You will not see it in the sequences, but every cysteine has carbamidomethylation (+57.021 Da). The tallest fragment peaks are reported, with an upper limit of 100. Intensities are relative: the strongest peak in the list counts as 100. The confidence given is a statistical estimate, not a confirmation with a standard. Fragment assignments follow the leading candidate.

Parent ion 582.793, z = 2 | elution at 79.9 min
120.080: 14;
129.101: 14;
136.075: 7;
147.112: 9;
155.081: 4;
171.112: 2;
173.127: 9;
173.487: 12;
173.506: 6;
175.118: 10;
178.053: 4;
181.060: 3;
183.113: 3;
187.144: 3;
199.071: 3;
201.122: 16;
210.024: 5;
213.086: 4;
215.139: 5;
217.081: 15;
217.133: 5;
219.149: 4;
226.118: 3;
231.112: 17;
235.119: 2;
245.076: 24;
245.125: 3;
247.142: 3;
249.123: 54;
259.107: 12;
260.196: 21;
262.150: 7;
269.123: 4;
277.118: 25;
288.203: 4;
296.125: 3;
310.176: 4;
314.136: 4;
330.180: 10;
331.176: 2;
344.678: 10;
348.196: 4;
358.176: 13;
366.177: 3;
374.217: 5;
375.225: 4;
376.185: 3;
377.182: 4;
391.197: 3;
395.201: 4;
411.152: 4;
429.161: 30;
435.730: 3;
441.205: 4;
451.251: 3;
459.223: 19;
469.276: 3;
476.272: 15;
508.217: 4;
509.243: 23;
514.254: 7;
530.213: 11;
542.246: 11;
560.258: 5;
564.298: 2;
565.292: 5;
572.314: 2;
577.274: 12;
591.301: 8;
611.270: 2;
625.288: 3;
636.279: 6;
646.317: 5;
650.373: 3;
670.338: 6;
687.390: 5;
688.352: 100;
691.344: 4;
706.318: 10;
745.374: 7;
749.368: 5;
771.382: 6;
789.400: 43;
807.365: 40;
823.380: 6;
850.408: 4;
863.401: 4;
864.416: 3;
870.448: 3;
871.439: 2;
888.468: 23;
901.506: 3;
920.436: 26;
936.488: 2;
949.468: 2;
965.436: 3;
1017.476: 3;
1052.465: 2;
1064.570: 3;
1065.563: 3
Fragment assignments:
| m/z | ion |
|---|---|
| 120.080 | F immonium |
| 129.101 | y1-H2O |
| 147.112 | y1 |
| 173.127 | int. VT-CO |
| 183.113 | int. VT-H2O |
| 199.071 | int. DT-H2O |
| 201.122 | int. VT |
| 213.086 | int. PD |
| 217.081 | int. DT |
| 219.149 | int. FV-CO |
| 247.142 | int. FV |
| 249.123 | a2 |
| 259.107 | b2-H2O |
| 260.196 | y2 |
| 277.118 | b2 |
| 296.125 | int. TPD-H2O |
| 314.136 | int. TPD |
| 344.678 | y6++ |
| 348.196 | a3 |
| 358.176 | b3-H2O |
| 375.225 | y3 |
| 376.185 | b3 |
| 395.201 | y7++ |
| 429.161 | int. PDTD |
| 435.730 | y8-H2O++ |
| 459.223 | b4-H2O |
| 476.272 | y4 |
| 542.246 | int. PDTDI |
| 591.301 | y5 |
| 670.338 | y6-H2O |
| 688.352 | y6 |
| 771.382 | y7-H2O |
| 789.400 | y7 |
| 870.448 | y8-H2O |
| 871.439 | y8-NH3 |
| 888.468 | y8 |
Putative peptide: EFVTPDTDIK
Match confidence: high, 99%
Also possible: none
Theoretical neutral mass: 1163.5710 Da | Intensity explained: 56% | Backbone bonds with an ion: 8 of 9 | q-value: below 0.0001 | Taxon: Mus musculus | Residues the ladder does not order: E1-F2

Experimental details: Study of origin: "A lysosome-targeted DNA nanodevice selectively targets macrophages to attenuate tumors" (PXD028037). The sample analysed here came from Mus musculus. Digestion was done with trypsin. Acquisition: HCD on Orbitrap Fusion Lumos.